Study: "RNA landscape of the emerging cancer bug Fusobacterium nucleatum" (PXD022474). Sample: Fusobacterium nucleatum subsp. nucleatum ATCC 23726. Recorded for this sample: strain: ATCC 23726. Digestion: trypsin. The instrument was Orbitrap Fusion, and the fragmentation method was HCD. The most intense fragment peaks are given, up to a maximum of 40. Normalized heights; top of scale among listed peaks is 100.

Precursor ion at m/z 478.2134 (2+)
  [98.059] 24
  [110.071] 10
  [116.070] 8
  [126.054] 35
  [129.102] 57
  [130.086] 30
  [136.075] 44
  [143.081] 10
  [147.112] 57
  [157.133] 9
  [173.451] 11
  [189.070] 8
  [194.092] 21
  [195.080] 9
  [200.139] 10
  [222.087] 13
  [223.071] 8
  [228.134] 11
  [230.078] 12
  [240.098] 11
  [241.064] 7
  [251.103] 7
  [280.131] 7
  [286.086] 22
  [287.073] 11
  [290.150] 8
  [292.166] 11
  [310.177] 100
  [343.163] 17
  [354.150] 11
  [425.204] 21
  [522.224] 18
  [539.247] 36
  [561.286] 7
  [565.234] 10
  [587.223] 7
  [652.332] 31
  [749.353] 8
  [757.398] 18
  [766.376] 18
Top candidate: [Acetyl]-M[Oxidation]NLNDYK
Posterior probability: 99%
Mods: acetylation on the N-terminus and oxidation on M1 | Monoisotopic mass: 954.4117 Da | Precursor mass error: +0.6 ppm | Intensity explained: 68% | Bond coverage: 6 of 6 | Protein match: Electron transfer flavoprotein FAD-binding domain protein (etfA, D5RDU7) | Neutral mass: 954.412 Da | Residues whose order the peaks leave open: none
What each peak is: 310.177 y2 | 129.102 y1-H2O | 147.112 y1 | 136.075 Imm-Y | 539.247 y4 | 652.332 y5 | 130.086 y1-NH3 | 286.086 b2-H2O | 425.204 y3 | 766.376 y6 | 522.224 y4-NH3 | 343.163 int(LND) | 230.078 int(ND) | 292.166 y2-H2O | 240.098 b2-CH4SO | 228.134 int(NL) | 287.073 b2-NH3 | 200.139 int(NL-CO) | 749.353 y6-NH3